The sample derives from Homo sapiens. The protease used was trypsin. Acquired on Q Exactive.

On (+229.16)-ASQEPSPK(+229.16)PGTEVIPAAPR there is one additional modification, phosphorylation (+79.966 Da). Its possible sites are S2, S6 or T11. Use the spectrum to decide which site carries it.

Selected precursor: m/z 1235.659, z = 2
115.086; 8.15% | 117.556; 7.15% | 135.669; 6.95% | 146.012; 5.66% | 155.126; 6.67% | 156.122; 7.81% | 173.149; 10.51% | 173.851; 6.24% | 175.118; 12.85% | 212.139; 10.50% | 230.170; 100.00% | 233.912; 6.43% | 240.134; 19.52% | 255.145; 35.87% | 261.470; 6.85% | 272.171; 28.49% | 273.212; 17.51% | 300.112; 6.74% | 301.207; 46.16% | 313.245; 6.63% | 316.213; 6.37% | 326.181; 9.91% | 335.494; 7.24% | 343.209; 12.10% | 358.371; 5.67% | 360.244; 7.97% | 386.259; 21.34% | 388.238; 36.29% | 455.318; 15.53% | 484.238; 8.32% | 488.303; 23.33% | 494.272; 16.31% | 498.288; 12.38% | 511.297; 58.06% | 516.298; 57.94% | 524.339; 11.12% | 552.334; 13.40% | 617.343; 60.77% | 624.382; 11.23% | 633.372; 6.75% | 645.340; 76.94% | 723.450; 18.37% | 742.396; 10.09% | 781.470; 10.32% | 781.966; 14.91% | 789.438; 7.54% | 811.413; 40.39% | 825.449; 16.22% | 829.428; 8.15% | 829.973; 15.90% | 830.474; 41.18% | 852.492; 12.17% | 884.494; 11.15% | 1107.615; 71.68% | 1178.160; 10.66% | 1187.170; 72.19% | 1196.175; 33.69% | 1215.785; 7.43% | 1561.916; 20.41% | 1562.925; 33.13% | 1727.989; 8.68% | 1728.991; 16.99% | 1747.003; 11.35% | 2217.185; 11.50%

Localized to S6: (+229.16)-ASQEPS(+79.97)PK(+229.16)PGTEVIPAAPR. The fragment evidence, b2 at 388.238, b3 at 516.298 and b4 at 645.340, agrees with S6 but not with S2. y13++ at 781.470, y11 at 1107.615 and y13 at 1561.916 can be explained by S6 but not by T11.

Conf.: near certain, 99%
Assignments: 175.12 is y1; 230.17 is cleaved tag; 240.13 is int PAA; 255.15 is y2-NH3; 272.17 is y2; 273.21 is a1; 301.21 is b1; 326.18 is y3-NH3; 343.21 is y3; 360.24 is a2; 388.24 is b2; 455.32 is int PK(+229.16); 484.24 is int PGTEV; 488.30 is a3; 494.27 is y5-NH3; 498.29 is b3-H2O; 511.30 is y5; 516.30 is b3; 617.34 is a4; 624.38 is y6; 645.34 is b4; 723.45 is y7; 742.40 is b5; 781.47 is y13++; 781.97 is y13++ M+1; 811.41 is b6-H3PO4; 825.45 is b12-H3PO4++; 852.49 is y8; 1107.62 is y11; 1561.92 is y13; 1562.93 is y13 M+1; 1727.99 is y15-H3PO4; 1728.99 is y15-H3PO4 M+1